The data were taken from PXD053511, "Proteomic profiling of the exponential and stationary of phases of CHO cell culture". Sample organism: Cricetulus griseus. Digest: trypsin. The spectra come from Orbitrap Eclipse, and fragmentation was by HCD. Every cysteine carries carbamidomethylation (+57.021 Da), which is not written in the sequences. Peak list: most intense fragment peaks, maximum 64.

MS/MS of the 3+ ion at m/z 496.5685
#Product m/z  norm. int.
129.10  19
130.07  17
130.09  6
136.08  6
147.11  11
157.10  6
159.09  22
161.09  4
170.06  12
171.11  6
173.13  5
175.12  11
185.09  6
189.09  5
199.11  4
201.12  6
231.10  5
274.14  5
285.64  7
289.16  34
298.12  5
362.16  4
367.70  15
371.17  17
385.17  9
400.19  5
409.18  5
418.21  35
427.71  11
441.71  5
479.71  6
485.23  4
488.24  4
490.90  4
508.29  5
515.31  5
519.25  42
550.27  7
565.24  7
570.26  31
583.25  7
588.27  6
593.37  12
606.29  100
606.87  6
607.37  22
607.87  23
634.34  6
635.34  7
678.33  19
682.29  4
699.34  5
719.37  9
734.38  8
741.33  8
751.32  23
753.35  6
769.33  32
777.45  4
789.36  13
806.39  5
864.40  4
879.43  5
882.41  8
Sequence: SPSHSSWLSTEGGR
Confidence in the match: 99%
Other possibilities: nothing close
Precursor error: +2.4 ppm; Bonds covered: 9 of 13; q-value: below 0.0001; Neutral mass: 1486.684 Da
Matched peaks: [(606.29, "y6"), (519.25, "y5"), (418.21, "y4"), (289.16, "y3"), (769.33, "b7"), (751.32, "b7-18"), (159.09, "imm(W)"), (175.12, "y1"), (719.37, "y7"), (385.17, "b7^2+"), (882.41, "b8"), (741.33, "a7"), (565.24, "b6-18"), (583.25, "b6"), (588.27, "y6-18"), (185.09, "b2"), (157.10, "a2"), (201.12, "int(LS)"), (231.10, "int(TE)"), (173.13, "int(LS-28)"), (409.18, "b4"), (189.09, "int(ST)"), (441.71, "b8^2+"), (400.19, "y4-18"), (485.23, "b9^2+"), (864.40, "b8-18"), (682.29, "int(PSHSSW)"), (161.09, "int(ST-28)")]